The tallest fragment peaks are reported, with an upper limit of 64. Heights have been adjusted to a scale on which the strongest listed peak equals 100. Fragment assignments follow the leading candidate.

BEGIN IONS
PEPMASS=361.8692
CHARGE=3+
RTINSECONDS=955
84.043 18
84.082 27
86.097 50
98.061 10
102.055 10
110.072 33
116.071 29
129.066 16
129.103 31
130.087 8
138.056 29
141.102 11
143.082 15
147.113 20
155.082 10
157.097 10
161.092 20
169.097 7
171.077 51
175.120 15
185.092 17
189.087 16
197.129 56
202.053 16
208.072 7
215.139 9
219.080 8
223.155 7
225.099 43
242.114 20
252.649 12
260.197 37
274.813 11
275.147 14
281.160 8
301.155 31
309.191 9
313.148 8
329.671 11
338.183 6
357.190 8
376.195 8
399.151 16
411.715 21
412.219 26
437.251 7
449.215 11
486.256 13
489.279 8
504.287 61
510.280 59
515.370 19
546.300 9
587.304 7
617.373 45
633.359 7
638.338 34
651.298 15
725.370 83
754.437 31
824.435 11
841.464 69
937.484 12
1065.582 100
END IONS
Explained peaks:
841.464 → y8
504.287 → y5
86.097 → immonium L/I
617.373 → y6
110.072 → immonium H
129.103 → y1-H2O
754.437 → y7
84.082 → immonium K-NH3
147.113 → y1
84.043 → immonium E-H2O
252.649 → y5^2
937.484 → b9
824.435 → y8-NH3
449.215 → b4-H2O
102.055 → a1
215.139 → a2
309.191 → y6^2
130.087 → y1-NH3
281.160 → y8^3
338.183 → int ISH
Proposed peptides: {"EISHIGSRGK": 0.99}
PTMs: none | Molecular formula: C45H78N16O15 | Precursor error: +2.3 ppm | Share of listed intensity explained: 33% | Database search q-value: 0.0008 | Organism: Homo sapiens

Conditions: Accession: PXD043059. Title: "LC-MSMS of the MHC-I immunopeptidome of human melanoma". The biological source of the sample is Homo sapiens. Experimental condition: extract: MHC class I immunoprecipitated peptides. Was there a digestion step? No, the peptides were measured without protease treatment. Instrument for these spectra: orbitrap.